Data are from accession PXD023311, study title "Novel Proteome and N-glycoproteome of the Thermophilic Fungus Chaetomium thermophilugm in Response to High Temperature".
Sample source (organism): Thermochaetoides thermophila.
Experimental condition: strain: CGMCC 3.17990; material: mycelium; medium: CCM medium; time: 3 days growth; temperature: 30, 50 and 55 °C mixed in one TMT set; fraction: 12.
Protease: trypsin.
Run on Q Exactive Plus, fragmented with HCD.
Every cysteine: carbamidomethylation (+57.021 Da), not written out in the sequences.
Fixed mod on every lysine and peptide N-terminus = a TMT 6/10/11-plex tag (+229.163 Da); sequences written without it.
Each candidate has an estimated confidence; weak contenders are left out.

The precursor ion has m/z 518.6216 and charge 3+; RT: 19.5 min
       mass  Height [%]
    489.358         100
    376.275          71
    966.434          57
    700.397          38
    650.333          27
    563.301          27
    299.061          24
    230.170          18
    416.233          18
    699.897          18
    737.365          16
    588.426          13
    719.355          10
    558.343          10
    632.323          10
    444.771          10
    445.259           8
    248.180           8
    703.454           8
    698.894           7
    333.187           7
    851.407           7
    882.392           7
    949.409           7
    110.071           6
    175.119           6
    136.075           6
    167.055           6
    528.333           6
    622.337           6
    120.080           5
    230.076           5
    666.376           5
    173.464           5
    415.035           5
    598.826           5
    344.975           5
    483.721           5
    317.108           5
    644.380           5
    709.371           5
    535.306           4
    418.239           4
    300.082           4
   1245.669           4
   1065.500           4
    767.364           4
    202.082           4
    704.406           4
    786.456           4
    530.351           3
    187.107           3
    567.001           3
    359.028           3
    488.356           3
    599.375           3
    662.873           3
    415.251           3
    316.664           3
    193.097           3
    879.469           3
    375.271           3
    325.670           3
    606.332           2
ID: GEFSSNDVIK (0.99)
PTMs: only the fixed ones | Elemental formula: C63[13C]8H114N14[15N]2O22 | Precursor mass error: -4.7 ppm | Intensity explained: 61% | From protein: 2,3-bisphosphoglycerate-independent phosphoglycerate mutase (CTHT_0016420, G0S293) | Protein positions: 94-103 | Order not shown by the fragments: G1-E2
Ions assigned:
- 489.358: y(2)
- 376.275: y(1)
- 966.434: b(7)
- 650.333: b(4)
- 563.301: b(3)
- 230.170: tag ion
- 416.233: b(2)
- 737.365: b(5)
- 588.426: y(3)
- 719.355: b(5)-H2O
- 632.323: b(4)-H2O
- 703.454: y(4)
- 851.407: b(6)
- 949.409: b(7)-NH3
- 622.337: a(4)
- 120.080: imm(F)
- 230.076: internal ND
- 317.108: internal SND
- 709.371: a(5)
- 535.306: a(3)
- 1065.500: b(8)
- 202.082: internal SN